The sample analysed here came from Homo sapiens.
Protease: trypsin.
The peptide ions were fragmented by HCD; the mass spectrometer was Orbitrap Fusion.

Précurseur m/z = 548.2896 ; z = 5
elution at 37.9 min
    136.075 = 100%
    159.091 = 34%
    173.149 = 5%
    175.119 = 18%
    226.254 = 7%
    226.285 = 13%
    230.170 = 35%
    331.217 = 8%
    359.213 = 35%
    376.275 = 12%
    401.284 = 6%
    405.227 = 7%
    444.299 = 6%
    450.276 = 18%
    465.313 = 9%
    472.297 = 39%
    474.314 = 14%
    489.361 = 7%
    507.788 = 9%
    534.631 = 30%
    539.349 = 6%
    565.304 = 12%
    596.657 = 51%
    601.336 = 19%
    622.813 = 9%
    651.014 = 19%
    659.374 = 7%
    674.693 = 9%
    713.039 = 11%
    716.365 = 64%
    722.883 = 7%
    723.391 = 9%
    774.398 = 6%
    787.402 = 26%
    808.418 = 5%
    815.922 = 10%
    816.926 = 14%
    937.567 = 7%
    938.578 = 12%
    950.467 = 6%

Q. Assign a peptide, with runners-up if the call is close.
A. [TMT6plex]-ELEDAYWK[TMT6plex]DDDK[TMT6plex]HVMR [99%]

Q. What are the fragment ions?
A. {"136.075": "imm Y", "716.365": "b4", "596.657": "y10+++", "472.297": "b2", "230.170": "tag ion", "359.213": "b1", "159.091": "imm W", "534.631": "y9+++", "787.402": "b5", "651.014": "y11+++", "601.336": "b3", "450.276": "y5++", "175.119": "y1", "565.304": "y7++", "713.039": "y13+++", "622.813": "y8++", "674.693": "y12+++", "507.788": "y6++", "331.217": "a1", "659.374": "internal-WK[TMT6plex]D", "405.227": "y3", "774.398": "internal-WK[TMT6plex]DD", "444.299": "a2", "950.467": "b6"}

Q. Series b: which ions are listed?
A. b1, b2, b3, b4, b5 and b6.

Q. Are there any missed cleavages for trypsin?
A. The missed-cleavage count is 2, with no cut after K8 and K12.

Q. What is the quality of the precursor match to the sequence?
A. m/z (calc) = 548.2903; error = -1.2 ppm.

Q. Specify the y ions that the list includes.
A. y1, y3, y5, y6, y7, y8, y9, y10, y11, y12 and y13.